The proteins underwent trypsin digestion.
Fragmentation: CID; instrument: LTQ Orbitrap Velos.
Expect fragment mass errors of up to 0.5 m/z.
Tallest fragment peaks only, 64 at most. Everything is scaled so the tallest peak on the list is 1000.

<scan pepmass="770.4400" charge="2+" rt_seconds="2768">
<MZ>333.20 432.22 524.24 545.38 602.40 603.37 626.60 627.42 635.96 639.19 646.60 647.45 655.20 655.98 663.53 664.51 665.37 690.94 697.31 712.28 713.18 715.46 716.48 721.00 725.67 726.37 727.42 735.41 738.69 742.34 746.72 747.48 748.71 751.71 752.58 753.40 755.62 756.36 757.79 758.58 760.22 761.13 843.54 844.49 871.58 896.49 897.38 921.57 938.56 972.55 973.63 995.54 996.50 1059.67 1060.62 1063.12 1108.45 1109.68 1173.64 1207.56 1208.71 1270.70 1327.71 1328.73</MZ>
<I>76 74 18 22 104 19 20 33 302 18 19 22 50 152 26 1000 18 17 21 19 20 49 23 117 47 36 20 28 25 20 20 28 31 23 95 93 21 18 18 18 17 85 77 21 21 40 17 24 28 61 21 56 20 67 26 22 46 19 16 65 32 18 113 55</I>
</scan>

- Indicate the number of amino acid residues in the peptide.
  15 residues long.

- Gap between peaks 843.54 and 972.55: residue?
  Peak-to-peak difference 129.01; matches glutamate (E), residue mass 129.04.

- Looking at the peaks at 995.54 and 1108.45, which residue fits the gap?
  The spacing of 112.91 matches leucine or isoleucine (L/I), whose residue mass is 113.08.

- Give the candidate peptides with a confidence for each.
  VIGPNSEQLGIVSVK [confident, 99%]

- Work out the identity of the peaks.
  [(333.20, "y3 +SVK"), (432.22, "y4 +V"), (545.38, "y5 +I"), (602.40, "y6 +G"), (715.46, "y7 +L"), (843.54, "y8 +Q"), (972.55, "y9 +E"), (1059.67, "y10 +S"), (635.96, "y12^2 +PN"), (1327.71, "y13 +G"), (664.51, "y13^2"), (721.00, "y14^2 +I"), (697.31, "b7"), (938.56, "b9 +QL"), (995.54, "b10 +G"), (1108.45, "b11 +I"), (1207.56, "b12 +V"), (921.57, "b9-NH3"), (761.13, "p-H2O^2"), (603.37, "y6 M+1"), (716.48, "y7 M+1"), (844.49, "y8 M+1"), (973.63, "y9 M+1"), (996.50, "b10 M+1"), (1060.62, "y10 M+1"), (1208.71, "b12 M+1"), (1328.73, "y13 M+1")]

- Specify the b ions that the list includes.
  b7, b9, b10, b11 and b12.

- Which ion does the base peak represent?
  The peak at m/z 664.51 is assigned to y13^2, which represents the last 13 residues (GPNSEQLGIVSVK), charge 2+.

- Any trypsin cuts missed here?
  Missed sites: 0.

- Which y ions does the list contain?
  y3, y4, y5, y6, y7, y8, y9, y10, y12, y13 and y14.